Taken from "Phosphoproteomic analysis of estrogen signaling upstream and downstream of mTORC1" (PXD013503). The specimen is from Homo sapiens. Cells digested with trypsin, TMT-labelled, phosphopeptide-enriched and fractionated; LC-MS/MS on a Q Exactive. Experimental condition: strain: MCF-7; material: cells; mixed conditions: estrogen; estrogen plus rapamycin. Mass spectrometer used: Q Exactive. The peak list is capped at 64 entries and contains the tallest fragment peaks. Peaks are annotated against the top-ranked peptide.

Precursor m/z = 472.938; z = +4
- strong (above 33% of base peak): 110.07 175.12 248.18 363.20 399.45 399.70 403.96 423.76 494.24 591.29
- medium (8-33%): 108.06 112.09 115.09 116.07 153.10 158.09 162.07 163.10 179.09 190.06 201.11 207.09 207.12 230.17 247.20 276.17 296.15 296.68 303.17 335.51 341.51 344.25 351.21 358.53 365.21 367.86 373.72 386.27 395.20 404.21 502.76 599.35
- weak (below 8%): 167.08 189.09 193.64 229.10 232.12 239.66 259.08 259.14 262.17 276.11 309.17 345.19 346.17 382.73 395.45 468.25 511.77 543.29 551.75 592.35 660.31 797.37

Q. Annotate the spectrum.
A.
y1 +R: 175.12
y2 +T: 276.17
y3 +S: 363.20
y4 +M: 494.24
y5 +P: 591.29
y5(2+): 296.15
b1 +[TMT6plex]-R: 386.27
b1(2+): 193.64
b2(2+) +H: 262.17
y1-NH3: 158.09
y2-NH3: 259.14
y3-H2O: 345.19
y3-NH3: 346.17
y6-H3PO4: 660.31
y7-H3PO4: 797.37
b3-H3PO4: 592.35
b3-H3PO4(2+): 296.68
b4-H3PO4(2+): 365.21
int ST: 189.09
int PM-CO: 201.11
int PM: 229.10
H immonium: 110.07
R-NH3 immonium: 112.09
whole tag: 230.17

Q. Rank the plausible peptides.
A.
1. [TMT6plex]-RHS[Phospho]HS[Phospho]HS[Phospho]PMSTR - 99%